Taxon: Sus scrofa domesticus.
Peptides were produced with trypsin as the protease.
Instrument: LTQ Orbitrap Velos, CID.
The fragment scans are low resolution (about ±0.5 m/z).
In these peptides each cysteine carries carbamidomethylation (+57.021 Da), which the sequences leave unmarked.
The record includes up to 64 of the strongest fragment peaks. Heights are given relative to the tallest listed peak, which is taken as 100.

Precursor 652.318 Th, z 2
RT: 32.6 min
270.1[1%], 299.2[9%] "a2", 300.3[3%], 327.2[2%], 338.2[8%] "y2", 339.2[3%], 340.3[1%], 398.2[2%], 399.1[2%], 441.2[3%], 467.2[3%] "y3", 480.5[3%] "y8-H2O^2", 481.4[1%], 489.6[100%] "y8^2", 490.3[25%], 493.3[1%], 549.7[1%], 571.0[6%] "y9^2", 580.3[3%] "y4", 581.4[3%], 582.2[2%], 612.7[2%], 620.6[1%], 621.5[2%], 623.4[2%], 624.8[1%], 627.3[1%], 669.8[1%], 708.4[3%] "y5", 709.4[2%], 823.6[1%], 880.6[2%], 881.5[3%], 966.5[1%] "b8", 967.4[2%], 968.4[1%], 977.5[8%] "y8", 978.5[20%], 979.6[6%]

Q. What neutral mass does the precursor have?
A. 1302.621 Da; that is (m/z − 1.00728) times 2.

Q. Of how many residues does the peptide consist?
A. It has 10 residues.

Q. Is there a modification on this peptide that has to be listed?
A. None to report.

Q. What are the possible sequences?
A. YYPGDKIEYR (almost certain, 99%)

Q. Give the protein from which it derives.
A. Membrane cofactor protein (LOC100736569, A0A8D1VQH9), residues 63 to 72 (shared; other genes: 1).

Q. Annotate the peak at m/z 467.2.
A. At m/z 467.2: y3, corresponding to the last 3 residues (EYR), charge 1+.